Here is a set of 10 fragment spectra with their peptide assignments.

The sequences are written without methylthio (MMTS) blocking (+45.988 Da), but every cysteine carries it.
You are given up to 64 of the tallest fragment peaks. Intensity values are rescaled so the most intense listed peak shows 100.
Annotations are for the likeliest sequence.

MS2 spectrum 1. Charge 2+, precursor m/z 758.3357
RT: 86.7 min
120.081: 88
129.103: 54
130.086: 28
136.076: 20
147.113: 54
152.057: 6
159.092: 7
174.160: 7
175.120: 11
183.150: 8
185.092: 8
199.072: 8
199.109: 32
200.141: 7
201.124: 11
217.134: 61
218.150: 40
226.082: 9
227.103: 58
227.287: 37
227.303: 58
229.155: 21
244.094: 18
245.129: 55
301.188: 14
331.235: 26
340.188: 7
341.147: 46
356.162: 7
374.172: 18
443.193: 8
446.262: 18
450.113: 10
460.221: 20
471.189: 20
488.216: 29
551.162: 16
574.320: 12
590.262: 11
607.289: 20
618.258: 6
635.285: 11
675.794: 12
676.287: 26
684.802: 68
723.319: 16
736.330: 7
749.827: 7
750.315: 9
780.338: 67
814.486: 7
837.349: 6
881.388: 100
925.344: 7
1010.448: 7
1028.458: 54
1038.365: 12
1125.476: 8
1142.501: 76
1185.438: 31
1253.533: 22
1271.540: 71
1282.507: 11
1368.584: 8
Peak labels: 147.11 y1; 218.15 y2; 331.24 y3; 446.26 y4; 574.32 y5; 723.32 y6; 780.34 y7; 881.39 y8; 1028.46 y9; 1142.50 y10; 1271.54 y11; 1368.58 y12; 684.80 y12++; 245.13 b2; 374.17 b3; 488.22 b4; 635.29 b5; 736.33 b6; 1185.44 b10; 129.10 y1-H2O; 130.09 y1-NH3; 200.14 y2-H2O; 201.12 y2-NH3; 1010.45 y9-H2O; 1125.48 y10-NH3; 1253.53 y11-H2O; 675.79 y12-H2O++; 676.29 y12-NH3++; 356.16 b3-H2O; 471.19 b4-NH3; 618.26 b5-NH3; 217.13 a2; 460.22 a4; 607.29 a5; 749.83 precursor-NH3++; 199.11 int(PE-CO); 226.08 int(EN-H2O); 227.10 int(PE); 244.09 int(EN); 341.15 int(PEN); 450.11 int(GCQD); 120.08 imm(F)
Leading candidate: FPENFTGCQDLAK, probability 99%
PTMs: only the fixed ones
Calculated monoisotopic mass: 1514.6534 Da

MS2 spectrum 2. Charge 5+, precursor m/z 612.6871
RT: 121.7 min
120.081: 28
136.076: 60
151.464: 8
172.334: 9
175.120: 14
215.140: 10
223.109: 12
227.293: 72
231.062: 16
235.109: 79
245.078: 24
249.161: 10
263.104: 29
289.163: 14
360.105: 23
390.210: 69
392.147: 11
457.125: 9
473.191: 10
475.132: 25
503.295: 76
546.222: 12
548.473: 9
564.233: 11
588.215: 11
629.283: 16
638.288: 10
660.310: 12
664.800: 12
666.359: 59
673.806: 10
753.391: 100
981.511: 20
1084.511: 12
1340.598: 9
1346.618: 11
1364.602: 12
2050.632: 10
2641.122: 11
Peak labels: 175.12 y1; 289.16 y2; 390.21 y3; 503.30 y4; 666.36 y5; 753.39 y6; 981.51 y8; 1340.60 y11; 263.10 b2; 392.15 b3; 564.23 b5; 546.22 b5-H2O; 638.29 b11-H2O++; 673.81 b12-H2O++; 235.11 a2; 215.14 int(LT); 231.06 int(DD); 245.08 int(DE); 360.11 int(DDE); 473.19 int(EIDD); 475.13 int(DDED); 120.08 imm(F); 136.08 imm(Y)
Leading candidate: DFETAIQHYSTAIEIDDEDISYLTNR, probability 90%
PTMs: none
Calculated monoisotopic mass: 3058.4044 Da

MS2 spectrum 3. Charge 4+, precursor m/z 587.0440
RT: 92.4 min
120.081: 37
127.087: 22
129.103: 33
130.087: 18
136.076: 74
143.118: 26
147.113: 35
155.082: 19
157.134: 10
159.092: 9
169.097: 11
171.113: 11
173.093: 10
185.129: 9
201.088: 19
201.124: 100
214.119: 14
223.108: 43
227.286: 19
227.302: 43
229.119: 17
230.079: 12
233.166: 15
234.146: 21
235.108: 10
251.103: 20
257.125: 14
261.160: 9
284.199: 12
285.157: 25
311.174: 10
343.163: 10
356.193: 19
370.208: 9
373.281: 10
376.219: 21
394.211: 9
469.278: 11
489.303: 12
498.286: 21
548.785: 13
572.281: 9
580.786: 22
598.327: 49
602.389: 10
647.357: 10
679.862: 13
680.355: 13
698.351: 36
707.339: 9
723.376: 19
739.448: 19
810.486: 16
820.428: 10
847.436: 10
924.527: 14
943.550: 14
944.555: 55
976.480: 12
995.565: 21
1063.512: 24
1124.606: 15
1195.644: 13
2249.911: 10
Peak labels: 147.11 y1; 234.15 y2; 376.22 y4; 489.30 y5; 602.39 y6; 739.45 y7; 810.49 y8; 924.53 y9; 995.57 y10; 498.29 y10++; 1124.61 y11; 1195.64 y12; 598.33 y12++; 679.86 y13++; 723.38 y14++; 214.12 b2; 285.16 b3; 356.19 b4; 469.28 b5; 698.35 b7; 129.10 y1-H2O; 130.09 y1-NH3; 976.48 b19-H2O++; 257.13 int(NAA); 343.16 int(IND); 370.21 int(NAAI); 136.08 imm(Y)
Leading candidate: VNAAINDMASYAEANAHLIAASK, probability 99%
PTMs: none
Calculated monoisotopic mass: 2344.1481 Da

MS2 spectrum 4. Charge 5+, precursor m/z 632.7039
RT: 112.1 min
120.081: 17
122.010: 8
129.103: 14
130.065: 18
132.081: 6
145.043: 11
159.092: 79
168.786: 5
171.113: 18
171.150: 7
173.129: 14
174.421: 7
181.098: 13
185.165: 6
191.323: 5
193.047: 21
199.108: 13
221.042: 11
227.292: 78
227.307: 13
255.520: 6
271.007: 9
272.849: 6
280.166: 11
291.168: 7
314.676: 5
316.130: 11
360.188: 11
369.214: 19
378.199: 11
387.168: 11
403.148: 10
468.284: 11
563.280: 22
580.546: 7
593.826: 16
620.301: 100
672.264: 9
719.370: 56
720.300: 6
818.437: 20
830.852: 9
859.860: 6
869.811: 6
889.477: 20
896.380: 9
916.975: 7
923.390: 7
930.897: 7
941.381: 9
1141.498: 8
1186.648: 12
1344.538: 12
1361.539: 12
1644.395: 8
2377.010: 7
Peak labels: 291.17 y3; 378.20 y4; 563.28 y6; 620.30 y7; 719.37 y8; 360.19 y8++; 818.44 y9; 889.48 y10; 1186.65 y13; 593.83 y13++; 221.04 b2; 1361.54 b14; 830.85 b16++; 930.90 b18++; 129.10 y1-H2O; 403.15 b4-H2O; 672.26 b14-H2O++; 193.05 a2; 171.11 int(LG); 181.10 int(PT-H2O); 199.11 int(PT); 316.13 int(WE); 369.21 int(PTVA); 387.17 int(WEA); 468.28 int(PTVAV); 159.09 imm(W)
Leading candidate: ACTVLGDHGGEGMSLWEALPTVAVVGGQSSGK, probability 90%
PTMs: only the fixed ones
Calculated monoisotopic mass: 3158.4835 Da

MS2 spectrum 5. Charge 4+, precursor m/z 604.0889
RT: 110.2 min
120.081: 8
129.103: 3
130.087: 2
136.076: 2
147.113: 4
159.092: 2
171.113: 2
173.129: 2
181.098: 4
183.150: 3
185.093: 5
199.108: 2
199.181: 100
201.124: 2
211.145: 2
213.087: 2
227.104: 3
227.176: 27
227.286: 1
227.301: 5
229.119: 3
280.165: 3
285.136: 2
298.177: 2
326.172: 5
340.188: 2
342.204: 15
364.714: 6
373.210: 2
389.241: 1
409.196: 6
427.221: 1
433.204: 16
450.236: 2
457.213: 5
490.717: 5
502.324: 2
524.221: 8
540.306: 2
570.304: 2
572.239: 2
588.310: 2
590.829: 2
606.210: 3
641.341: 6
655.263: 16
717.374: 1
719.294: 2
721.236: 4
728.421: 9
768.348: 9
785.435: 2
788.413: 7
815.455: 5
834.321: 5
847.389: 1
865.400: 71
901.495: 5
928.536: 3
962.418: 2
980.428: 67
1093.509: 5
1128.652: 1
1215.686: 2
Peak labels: 147.11 y1; 389.24 y3; 502.32 y4; 728.42 y6; 364.71 y6++; 815.46 y7; 928.54 y8; 1128.65 y10; 1215.69 y11; 285.14 b2; 570.30 b5; 641.34 b6; 788.41 b7; 901.50 b8; 129.10 y1-H2O; 130.09 y1-NH3; 590.83 b11-H2O++; 120.08 imm(F)
Leading candidate: FHSVVAFLPTVSTVLSPEIIEK, probability 90%
PTMs: none
Calculated monoisotopic mass: 2412.3304 Da

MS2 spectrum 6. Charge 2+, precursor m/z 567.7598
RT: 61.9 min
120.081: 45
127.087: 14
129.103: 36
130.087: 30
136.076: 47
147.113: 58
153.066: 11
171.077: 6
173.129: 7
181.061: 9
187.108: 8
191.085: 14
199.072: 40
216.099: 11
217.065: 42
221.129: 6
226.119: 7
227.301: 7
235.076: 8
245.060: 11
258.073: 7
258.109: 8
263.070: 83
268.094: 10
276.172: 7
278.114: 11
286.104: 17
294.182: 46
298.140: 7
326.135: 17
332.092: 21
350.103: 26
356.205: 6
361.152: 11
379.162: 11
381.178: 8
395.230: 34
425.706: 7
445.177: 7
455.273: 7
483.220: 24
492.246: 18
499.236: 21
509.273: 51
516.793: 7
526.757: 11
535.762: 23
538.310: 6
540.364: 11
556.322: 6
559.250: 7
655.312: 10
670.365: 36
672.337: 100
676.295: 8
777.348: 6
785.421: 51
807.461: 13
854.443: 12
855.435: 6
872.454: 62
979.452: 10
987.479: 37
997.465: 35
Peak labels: 147.11 y1; 294.18 y2; 395.23 y3; 509.27 y4; 672.34 y5; 785.42 y6; 872.45 y7; 987.48 y8; 263.07 b2; 350.10 b3; 129.10 y1-H2O; 130.09 y1-NH3; 276.17 y2-H2O; 492.25 y4-NH3; 655.31 y5-NH3; 854.44 y7-H2O; 855.44 y7-NH3; 199.07 b2-CH4SO; 245.06 b2-H2O; 286.10 b3-CH4SO; 332.09 b3-H2O; 445.18 b4-H2O; 676.30 b6-CH4SO; 777.35 b7-CH4SO; 235.08 a2; 535.76 precursor-CH4SO++; 559.25 precursor-NH3++; 216.10 int(NT); 278.11 int(YN); 361.15 int(YNT-H2O); 379.16 int(YNT); 120.08 imm(F); 136.08 imm(Y)
Leading candidate: M(+15.99)DSLYNTFK, probability 99%
PTMs: oxidation on M1
Calculated monoisotopic mass: 1133.5063 Da

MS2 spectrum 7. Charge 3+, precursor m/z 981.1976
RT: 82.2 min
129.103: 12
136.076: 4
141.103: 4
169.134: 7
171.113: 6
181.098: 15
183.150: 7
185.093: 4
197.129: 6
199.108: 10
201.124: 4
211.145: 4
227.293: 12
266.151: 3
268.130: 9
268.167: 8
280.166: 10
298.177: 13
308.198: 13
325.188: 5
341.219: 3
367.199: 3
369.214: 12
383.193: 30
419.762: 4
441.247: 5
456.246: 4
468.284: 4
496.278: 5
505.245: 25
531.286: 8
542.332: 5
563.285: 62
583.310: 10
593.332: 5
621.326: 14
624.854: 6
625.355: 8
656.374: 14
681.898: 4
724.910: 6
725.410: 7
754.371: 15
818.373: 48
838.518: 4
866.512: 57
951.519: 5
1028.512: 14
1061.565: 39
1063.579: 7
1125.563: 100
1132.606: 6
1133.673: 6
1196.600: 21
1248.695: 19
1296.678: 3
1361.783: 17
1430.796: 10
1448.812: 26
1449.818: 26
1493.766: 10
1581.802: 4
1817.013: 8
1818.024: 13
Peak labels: 505.25 y4; 818.37 y7; 1028.51 y9; 1125.56 y10; 563.29 y10++; 1196.60 y11; 1493.77 y14; 542.33 b6; 656.37 b7; 866.51 b9; 1133.67 b12; 1248.70 b13; 624.85 b13++; 1361.78 b14; 1448.81 b15; 724.91 b15++; 1817.01 b19; 129.10 y1-H2O; 441.25 y4-CH4SO; 754.37 y7-CH4SO; 1061.57 y10-CH4SO; 531.29 y10-CH4SO++; 1132.61 y11-CH4SO; 141.10 b3-H2O++; 1430.80 b15-H2O; 838.52 a9; 169.13 int(PV-CO); 171.11 int(IG); 181.10 int(PT-H2O); 183.15 int(PI-CO); 185.09 int(SP); 197.13 int(PV); 199.11 int(PT); 201.12 int(IS); 211.15 int(PI); 266.15 int(APP); 268.17 int(PVA); 280.17 int(ISP-H2O); 298.18 int(ISP); 308.20 int(PIP); 325.19 int(NPI); 369.21 int(PTVA); 383.19 int(PVAD); 496.28 int(PVADI); 583.31 int(PVADIS); 593.33 int(PIPVAD); 621.33 int(PPIPSE); 625.36 b13++ 13C; 725.41 b15++ 13C; 1449.82 b15 13C; 1818.02 b19 13C
Leading candidate: KIGAATNPIPVADISPTVAPPIPSEPM(+15.99)NK, probability 90%
PTMs: oxidation on M27
Calculated monoisotopic mass: 2940.5630 Da

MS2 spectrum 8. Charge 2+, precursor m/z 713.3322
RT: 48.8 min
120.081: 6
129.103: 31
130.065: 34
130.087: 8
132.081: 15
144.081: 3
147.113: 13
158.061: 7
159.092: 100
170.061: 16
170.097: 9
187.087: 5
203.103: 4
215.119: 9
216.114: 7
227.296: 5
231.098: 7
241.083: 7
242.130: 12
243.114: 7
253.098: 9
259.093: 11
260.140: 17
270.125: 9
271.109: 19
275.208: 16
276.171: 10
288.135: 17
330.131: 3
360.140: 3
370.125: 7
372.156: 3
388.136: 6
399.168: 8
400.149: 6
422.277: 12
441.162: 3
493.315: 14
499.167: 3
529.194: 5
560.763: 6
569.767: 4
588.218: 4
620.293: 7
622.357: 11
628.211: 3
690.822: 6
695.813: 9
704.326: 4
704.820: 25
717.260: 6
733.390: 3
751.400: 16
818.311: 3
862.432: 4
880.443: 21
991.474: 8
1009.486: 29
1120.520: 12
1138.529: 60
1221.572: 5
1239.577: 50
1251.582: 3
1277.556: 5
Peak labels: 147.11 y1; 275.21 y2; 422.28 y3; 493.32 y4; 622.36 y5; 751.40 y6; 880.44 y7; 1009.49 y8; 1138.53 y9; 569.77 y9++; 1239.58 y10; 620.29 y10++; 288.14 b2; 129.10 y1-H2O; 130.09 y1-NH3; 733.39 y6-H2O; 862.43 y7-H2O; 991.47 y8-H2O; 1120.52 y9-H2O; 560.76 y9-H2O++; 1221.57 y10-H2O; 270.13 b2-H2O; 399.17 b3-H2O; 260.14 a2; 704.33 precursor-H2O++; 704.82 precursor-NH3++; 203.10 int(TE-CO); 231.10 int(TE); 241.08 int(EE-H2O); 259.09 int(EE); 276.17 int(FK); 330.13 int(EEA); 360.14 int(TEE); 370.13 int(EEE-H2O); 388.14 int(EEE); 120.08 imm(F); 159.09 imm(W)
Leading candidate: WTEEEEEAFKK, probability 99%
PTMs: none
Calculated monoisotopic mass: 1424.6460 Da

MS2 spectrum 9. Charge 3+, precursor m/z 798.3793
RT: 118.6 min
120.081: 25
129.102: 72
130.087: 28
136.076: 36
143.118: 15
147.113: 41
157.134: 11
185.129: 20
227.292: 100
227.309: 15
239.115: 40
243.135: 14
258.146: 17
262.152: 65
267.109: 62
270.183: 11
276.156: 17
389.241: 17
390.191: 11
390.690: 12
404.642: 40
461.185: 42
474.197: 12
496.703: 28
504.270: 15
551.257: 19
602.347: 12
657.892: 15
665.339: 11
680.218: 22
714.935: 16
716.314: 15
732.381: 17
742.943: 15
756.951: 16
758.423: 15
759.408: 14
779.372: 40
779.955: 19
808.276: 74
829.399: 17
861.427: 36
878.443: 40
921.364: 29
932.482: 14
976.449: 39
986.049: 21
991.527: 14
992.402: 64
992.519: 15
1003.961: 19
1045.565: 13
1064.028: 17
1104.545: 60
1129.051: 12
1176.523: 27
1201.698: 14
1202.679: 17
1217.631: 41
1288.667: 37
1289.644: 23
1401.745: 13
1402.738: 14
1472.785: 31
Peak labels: 147.11 y1; 276.16 y2; 389.24 y3; 504.27 y4; 732.38 y6; 861.43 y7; 976.45 y8; 1104.55 y9; 1217.63 y10; 1288.67 y11; 1401.75 y12; 1472.79 y13; 1064.03 y18++; 267.11 b2; 680.22 b5; 808.28 b6; 404.64 b6++; 921.36 b7; 461.19 b7++; 992.40 b8; 496.70 b8++; 1176.52 b10; 129.10 y1-H2O; 130.09 y1-NH3; 258.15 y2-H2O; 239.12 a2; 157.13 int(IA-CO); 185.13 int(IA); 243.14 int(LE); 136.08 imm(Y); 1402.74 y12 13C
Leading candidate: HETCYQIALAIKDEVEDLEK, probability 90%
PTMs: only the fixed ones
Calculated monoisotopic mass: 2392.1290 Da

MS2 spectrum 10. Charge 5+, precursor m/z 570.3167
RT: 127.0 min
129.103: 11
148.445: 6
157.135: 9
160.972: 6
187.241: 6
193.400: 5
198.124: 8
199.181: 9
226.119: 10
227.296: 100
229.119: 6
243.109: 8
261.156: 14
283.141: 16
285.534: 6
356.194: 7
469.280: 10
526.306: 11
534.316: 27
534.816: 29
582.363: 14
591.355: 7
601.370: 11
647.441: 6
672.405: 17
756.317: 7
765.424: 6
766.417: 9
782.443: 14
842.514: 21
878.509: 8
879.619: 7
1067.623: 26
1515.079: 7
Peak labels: 261.16 y2; 601.37 y5; 672.41 y6; 842.51 y8; 1067.62 y10; 534.32 y10++; 469.28 b4; 582.36 b5; 782.44 b7; 129.10 y1-H2O; 765.42 b7-NH3; 878.51 b8-NH3; 199.18 a2; 283.14 int(PQG); 356.19 int(LNQ); 534.82 y10++ 13C
Leading candidate: LLNQLAEIGNSSDLQALPQGLANLLNK, probability 90%
PTMs: none
Calculated monoisotopic mass: 2846.5502 Da

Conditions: This one is from Arabidopsis thaliana. Sample conditions: strain: Col-0; material: seedlings, 7-day-old; extract: streptavidin pull-down of biotinylated proteins, on-bead trypsin digest. The enzyme used for digestion was trypsin. For these measurements the instrument was Orbitrap Exploris 480 and fragmentation was done by HCD.